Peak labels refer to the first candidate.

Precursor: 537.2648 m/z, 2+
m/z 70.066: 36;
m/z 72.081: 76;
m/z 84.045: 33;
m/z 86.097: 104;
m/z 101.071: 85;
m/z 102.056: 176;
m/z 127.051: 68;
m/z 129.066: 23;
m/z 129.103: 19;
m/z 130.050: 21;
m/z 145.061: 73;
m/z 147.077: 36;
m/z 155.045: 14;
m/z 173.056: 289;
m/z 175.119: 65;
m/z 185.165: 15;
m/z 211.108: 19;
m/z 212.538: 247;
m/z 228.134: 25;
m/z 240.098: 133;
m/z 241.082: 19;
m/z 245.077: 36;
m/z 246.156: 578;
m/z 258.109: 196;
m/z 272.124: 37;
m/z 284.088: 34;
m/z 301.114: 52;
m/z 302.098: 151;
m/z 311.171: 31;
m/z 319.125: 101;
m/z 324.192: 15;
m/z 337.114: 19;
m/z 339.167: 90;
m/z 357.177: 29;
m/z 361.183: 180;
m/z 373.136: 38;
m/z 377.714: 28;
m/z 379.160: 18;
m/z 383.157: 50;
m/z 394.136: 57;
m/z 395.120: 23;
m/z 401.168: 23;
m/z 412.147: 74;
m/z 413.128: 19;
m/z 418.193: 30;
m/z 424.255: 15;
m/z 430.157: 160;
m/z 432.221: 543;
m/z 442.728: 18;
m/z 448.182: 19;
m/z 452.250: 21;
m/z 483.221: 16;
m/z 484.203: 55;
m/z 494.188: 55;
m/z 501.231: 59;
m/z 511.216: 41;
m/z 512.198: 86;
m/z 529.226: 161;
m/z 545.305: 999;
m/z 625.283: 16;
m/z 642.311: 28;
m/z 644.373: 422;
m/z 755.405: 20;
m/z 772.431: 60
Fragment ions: 175.119 y1 +R, 246.156 y2 +A, 361.183 y3 +D, 432.221 y4 +A, 545.305 y5 +I, 644.373 y6 +V, 772.431 y7 +Q, 173.056 b2 +GD, 302.098 b3 +E, 430.157 b4 +Q, 529.226 b5 +V, 642.311 b6 +I, 755.405 y7-NH3, 377.714 y7-H2O++, 442.728 y8-NH3++, 155.045 b2-H2O, 284.088 b3-H2O, 412.147 b4-H2O, 413.128 b4-NH3, 511.216 b5-H2O, 512.198 b5-NH3, 625.283 b6-NH3, 145.061 a2, 501.231 a5, 228.134 int. QV, 240.098 int. EQ-H2O, 245.077 int. DE, 258.109 int. EQ, 339.167 int. EQV-H2O, 357.177 int. EQV, 373.136 int. DEQ, 72.081 Imm-V, 84.045 Imm-E-H2O, 86.097 Imm-L/I, 101.071 Imm-Q, 102.056 Imm-E
Best candidate: GDEQVIADAR (99%)
PTMs: none
Molecular formula: C43H72N14O18
Theoretical neutral mass: 1072.5149 Da
Error: +0.1 ppm
Intensity explained: 82%
Species: Cryptococcus neoformans

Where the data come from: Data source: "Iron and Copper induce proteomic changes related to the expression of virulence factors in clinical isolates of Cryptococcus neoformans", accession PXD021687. The sample under study is from Cryptococcus neoformans VNI. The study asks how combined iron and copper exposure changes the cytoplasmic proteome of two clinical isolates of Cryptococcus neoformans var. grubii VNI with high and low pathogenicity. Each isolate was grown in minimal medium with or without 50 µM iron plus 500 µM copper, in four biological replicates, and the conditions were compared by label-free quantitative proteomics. Sample details: strain: clinical isolate 2807 (VNI); material: cytoplasmic protein extract of yeast cells; medium: minimal medium. Digestion protease: trypsin. Spectra were acquired on Q Exactive HF.